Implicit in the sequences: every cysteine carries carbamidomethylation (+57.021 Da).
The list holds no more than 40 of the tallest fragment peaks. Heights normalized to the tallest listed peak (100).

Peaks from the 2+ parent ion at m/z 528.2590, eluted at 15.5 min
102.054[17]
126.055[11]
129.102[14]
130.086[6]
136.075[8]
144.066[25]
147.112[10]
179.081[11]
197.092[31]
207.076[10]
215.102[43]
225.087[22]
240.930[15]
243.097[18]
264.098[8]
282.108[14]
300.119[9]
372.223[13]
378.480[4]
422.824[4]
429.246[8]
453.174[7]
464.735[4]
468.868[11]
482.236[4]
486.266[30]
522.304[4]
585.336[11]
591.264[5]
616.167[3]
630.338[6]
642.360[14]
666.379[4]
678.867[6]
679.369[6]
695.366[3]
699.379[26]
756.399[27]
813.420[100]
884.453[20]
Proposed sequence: (ac)-EAGGGGVGGPGAK
Confidence: 99%
Runners-up: none found
Calculated mass: 1054.5043 Da
Error: -0.8 ppm
Explained intensity: 73%
Observed mass: 1054.503 Da
Peak identities:
813.420	y11
215.102	a2
486.266	y6
756.399	y10
699.379	y9
144.066	a1
225.087	b2-18
884.453	y12
243.097	b2
102.054	imm(E)
642.360	y8
282.108	b3-18
129.102	y1-18
372.223	y4
585.336	y7
147.112	y1
300.119	b3
429.246	y5
453.174	b6-18
130.086	y1-17

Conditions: Organism: Homo sapiens. The digestion used trypsin. Fragmentation | HCD.